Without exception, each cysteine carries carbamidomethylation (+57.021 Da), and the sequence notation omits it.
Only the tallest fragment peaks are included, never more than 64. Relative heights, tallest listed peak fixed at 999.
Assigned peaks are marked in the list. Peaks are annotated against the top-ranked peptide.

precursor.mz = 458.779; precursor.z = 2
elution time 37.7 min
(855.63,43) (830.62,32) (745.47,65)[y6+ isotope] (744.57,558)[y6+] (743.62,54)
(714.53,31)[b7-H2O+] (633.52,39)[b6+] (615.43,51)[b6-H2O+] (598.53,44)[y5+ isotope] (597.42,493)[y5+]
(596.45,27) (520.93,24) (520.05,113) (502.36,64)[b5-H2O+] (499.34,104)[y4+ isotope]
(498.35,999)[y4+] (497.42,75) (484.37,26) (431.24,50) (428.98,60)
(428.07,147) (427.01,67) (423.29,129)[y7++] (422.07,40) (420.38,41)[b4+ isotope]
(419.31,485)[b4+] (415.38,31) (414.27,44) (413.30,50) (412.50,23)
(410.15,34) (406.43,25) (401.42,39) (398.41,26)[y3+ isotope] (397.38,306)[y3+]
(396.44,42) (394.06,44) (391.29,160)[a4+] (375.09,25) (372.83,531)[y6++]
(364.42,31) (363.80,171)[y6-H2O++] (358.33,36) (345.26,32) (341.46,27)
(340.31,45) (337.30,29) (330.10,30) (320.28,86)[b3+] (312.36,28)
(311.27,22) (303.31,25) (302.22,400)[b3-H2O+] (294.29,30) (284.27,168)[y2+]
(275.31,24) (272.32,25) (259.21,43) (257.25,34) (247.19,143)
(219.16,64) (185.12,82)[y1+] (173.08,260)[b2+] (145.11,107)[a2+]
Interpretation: ATFVTLVR(+10)
Posterior probability: 0.99
Chemical formula: C36[13C]6H71N7[15N]4O11
Theoretical neutral mass: 915.5417 Da
Bonds covered: 7 of 7
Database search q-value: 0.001
Protein: Alpha-1,2 mannosyltransferase KTR1 (KTR1, P27810)
Residues: 73-80
Protein's organism: Saccharomyces cerevisiae
Order not shown by the fragments: none

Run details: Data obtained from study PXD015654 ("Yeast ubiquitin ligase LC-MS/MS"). Source organism: Saccharomyces cerevisiae. SILAC light/heavy Lys/Arg cultures mixed 1:1, glass-bead lysis under denaturing conditions, Ni-NTA enrichment of ubiquitin conjugates, 10% SDS-PAGE gel slices, in-gel trypsin digestion; LC-MS/MS on LTQ Orbitrap Velos. Conditions of this sample: material: cells; medium: synthetic complete medium (SILAC light/heavy); time: early logarithmic phase. Peptides were generated by digestion with trypsin. How were the spectra acquired? On LTQ Orbitrap Velos, using CID. Low-resolution MS/MS; allow 0.5 m/z on fragment masses.